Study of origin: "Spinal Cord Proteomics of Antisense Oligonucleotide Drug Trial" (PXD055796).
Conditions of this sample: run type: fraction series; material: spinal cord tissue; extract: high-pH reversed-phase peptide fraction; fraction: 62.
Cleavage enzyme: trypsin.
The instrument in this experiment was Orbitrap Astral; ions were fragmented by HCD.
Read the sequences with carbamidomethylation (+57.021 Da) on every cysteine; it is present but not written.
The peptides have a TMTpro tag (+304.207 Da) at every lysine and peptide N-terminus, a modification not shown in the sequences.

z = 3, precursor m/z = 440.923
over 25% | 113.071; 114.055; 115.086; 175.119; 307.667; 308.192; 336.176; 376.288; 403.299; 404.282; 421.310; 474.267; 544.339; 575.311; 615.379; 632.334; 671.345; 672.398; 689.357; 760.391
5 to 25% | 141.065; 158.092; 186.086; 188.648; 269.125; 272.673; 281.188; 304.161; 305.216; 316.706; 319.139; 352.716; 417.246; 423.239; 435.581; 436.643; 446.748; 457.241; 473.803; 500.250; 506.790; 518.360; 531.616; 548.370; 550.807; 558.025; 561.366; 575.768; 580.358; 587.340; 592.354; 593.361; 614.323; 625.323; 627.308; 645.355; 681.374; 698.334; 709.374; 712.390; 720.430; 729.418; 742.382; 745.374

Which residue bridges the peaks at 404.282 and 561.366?
The spacing comes out at 157.084. That corresponds to arginine (R) with citrullination, residue mass 157.085.

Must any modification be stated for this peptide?
Yes, the peptide bears citrullination on R2.

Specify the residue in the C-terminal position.
R, arginine.

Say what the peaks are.
175.119: y1, 304.161: y2, 417.246: y3, 474.267: y4, 575.311: y5, 632.334: y6, 689.357: y7, 760.391: y8, 404.282: b1, 561.366: b2, 281.188: b2++, 316.706: b3++, 158.092: y1-NH3, 457.241: y4-NH3, 614.323: y6-H2O, 307.667: y6-H2O++, 671.345: y7-H2O, 336.176: y7-H2O++, 742.382: y8-H2O, 544.339: b2-NH3, 272.673: b2-NH3++, 615.379: b3-NH3, 308.192: b3-NH3++, 672.398: b4-NH3, 729.418: b5-NH3, 376.288: a1, 186.086: internal-AGG, 305.216: intact tag

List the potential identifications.
VR[Deamidated]AGGTGLER
Est. probability: 90%

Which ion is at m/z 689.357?
The signal at m/z 689.357 corresponds to y7, namely the last 7 residues (GGTGLER), charge 1+.